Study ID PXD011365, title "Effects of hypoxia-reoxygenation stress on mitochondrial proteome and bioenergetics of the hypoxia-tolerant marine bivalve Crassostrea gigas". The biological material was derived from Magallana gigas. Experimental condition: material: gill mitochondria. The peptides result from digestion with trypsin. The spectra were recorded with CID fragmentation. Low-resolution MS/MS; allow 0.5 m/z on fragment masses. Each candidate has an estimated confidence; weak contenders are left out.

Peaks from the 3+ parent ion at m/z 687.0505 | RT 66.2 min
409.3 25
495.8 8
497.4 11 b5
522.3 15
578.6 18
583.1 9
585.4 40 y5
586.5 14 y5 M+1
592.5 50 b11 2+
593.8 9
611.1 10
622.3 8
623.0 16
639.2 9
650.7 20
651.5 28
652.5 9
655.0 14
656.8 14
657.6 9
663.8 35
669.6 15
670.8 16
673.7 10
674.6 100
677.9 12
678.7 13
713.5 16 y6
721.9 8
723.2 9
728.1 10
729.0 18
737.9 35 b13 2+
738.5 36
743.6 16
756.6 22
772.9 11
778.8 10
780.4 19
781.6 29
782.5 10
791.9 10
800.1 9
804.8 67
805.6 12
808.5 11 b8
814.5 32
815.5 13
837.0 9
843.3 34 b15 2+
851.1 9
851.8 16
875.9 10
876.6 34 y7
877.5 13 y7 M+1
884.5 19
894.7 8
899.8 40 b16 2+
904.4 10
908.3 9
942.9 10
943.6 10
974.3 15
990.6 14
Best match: RGVLAPLTM[Oxidation]DIYQPILSR (firm)
Modifications: oxidation on M9 | Elemental formula: C92H155N25O26S | Monoisotopic mass: 2058.1296 Da | Precursor error: +0.0 ppm | Intensity explained: 25% | Bond coverage: 7 of 17 | Observed mass: 2058.130 Da | Stretches of unproven order: R1-A5, P6-T8, M9-I11, P14-I15, S17-R18